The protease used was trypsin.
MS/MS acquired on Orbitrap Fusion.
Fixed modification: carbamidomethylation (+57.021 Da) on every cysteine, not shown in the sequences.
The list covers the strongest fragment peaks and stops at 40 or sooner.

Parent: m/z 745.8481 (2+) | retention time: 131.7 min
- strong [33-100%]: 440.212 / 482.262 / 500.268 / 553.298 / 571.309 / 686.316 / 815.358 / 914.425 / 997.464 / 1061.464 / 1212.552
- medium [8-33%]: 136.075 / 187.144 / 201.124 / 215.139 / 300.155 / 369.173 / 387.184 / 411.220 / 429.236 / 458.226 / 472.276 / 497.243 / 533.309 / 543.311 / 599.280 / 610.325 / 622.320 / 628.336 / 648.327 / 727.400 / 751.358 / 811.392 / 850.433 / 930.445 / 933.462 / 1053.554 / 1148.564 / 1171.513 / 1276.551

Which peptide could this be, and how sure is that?
LTSQM(+15.99)VESGM(+15.99)FTK
P(correct): 99%

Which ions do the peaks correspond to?
187.144 -> a2 | 215.139 -> b2 | 599.280 -> y5 | 622.320 -> y6-64 | 686.316 -> y6 | 751.358 -> y7-64 | 815.358 -> y7 | 850.433 -> y8-64 | 914.425 -> y8 | 997.464 -> y9-64 | 1061.464 -> y9 | 1171.513 -> y10-18 | 1212.552 -> y11-64 | 1276.551 -> y11